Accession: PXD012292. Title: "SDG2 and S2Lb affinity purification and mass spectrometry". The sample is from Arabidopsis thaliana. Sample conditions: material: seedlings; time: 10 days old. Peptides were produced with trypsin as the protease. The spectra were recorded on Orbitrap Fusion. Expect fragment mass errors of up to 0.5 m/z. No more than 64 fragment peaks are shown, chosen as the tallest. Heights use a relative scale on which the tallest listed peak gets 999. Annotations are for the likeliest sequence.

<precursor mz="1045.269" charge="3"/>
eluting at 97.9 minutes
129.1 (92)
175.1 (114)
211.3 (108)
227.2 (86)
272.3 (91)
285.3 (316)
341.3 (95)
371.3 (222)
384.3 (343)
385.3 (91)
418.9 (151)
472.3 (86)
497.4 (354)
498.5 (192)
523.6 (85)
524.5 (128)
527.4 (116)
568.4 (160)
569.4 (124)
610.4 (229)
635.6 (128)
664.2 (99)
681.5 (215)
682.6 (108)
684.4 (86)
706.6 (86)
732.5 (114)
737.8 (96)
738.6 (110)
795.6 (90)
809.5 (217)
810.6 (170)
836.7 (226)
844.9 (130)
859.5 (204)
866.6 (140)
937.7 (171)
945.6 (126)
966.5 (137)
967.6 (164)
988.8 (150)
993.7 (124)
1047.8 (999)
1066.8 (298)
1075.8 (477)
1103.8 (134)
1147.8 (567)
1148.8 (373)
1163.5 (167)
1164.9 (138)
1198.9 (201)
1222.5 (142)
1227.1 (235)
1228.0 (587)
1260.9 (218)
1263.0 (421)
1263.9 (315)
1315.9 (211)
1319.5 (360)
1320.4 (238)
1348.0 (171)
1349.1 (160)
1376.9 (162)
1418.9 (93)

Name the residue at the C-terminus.
Arginine (R).

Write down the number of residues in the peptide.
Its length is 33 residues.

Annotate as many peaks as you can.
y_1 +R (175.1); y_3 +PV (371.3); y_5 +GV (527.4); y_8 +PVI (836.7); y_8^2 (418.9); y_11 +TPL (1147.8); y_12 +L (1260.9); y_13 +S (1348.0); y_14 +A (1418.9); y_24^2 (1163.5); y_25^2 +A (1198.9); y_26^2 +G (1227.1); y_27^2 +A (1263.0); y_28^2 +I (1319.5); b_3 +GVQ (285.3); b_4 +V (384.3); b_5 +I (497.4); b_6 +I (610.4); b_7 +A (681.5); b_8 +G (738.6); b_10 +AG (866.6); b_15 (1315.9); b_21^2 (937.7); b_13-H2O (1047.8); a_2 (129.1); b_4+i (385.3); b_7+i (682.6); y_11+i (1148.8); y_13+i (1349.1)

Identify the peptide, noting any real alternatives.
GVQVIIAGAGGAAHLPGM[Oxidation]VASLTPLPVIGVPVR, probability 99%